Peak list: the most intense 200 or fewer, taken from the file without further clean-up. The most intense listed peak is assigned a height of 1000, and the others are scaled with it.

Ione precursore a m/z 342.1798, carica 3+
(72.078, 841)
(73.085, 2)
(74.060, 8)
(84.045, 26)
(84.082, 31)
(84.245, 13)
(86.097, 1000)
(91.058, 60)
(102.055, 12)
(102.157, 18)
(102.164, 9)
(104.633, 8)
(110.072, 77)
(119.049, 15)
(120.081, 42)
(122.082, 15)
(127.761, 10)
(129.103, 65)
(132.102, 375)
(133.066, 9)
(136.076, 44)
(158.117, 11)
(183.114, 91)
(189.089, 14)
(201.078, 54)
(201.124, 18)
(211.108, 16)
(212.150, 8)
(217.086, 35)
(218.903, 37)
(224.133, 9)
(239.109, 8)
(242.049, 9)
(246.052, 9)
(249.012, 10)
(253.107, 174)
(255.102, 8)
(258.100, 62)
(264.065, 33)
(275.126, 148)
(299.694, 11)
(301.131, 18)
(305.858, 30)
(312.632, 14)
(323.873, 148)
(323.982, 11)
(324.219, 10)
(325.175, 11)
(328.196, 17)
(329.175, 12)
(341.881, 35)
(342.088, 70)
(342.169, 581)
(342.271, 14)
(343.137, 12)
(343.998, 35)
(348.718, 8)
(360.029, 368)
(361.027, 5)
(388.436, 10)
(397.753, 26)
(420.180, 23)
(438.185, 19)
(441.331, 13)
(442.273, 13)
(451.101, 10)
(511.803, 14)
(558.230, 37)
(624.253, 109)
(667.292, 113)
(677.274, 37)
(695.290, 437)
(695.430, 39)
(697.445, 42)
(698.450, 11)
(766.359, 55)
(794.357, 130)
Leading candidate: HHYEGAVVI
Probability: 99%
Modified residues: none; Elemental formula: C47H69N13O13; Calculated mass: 1023.5138 Da; Mass error: +3.7 ppm; Explained intensity: 44%; Bonds covered: 6 of 8; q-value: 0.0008; From protein: GMP synthase [glutamine-hydrolyzing] (GMPS, P49915); Stretches of unproven order: E4-G5
Matched peaks:
imm L/I: 86.097
b6: 695.290
y1: 132.102
b2: 275.126
b7: 794.357
a6: 667.292
b5: 624.253
imm H: 110.072
a7: 766.359
imm Y: 136.076
b6-H2O: 677.274
imm E-H2O: 84.045
b3-H2O: 420.180
b3: 438.185
internal-HY: 301.131
b5(2+): 312.632
imm E: 102.055

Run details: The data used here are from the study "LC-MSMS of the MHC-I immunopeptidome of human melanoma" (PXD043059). The sample was sourced from Homo sapiens. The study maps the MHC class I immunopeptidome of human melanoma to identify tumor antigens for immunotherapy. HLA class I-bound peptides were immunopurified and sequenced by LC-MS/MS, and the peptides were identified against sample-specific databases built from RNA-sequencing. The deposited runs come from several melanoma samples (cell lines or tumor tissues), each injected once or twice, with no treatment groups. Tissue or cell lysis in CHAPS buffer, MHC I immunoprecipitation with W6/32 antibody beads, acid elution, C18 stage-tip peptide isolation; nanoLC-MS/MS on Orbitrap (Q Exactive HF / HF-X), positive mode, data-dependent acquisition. The peptides under study were measured in the absence of a protease digestion step.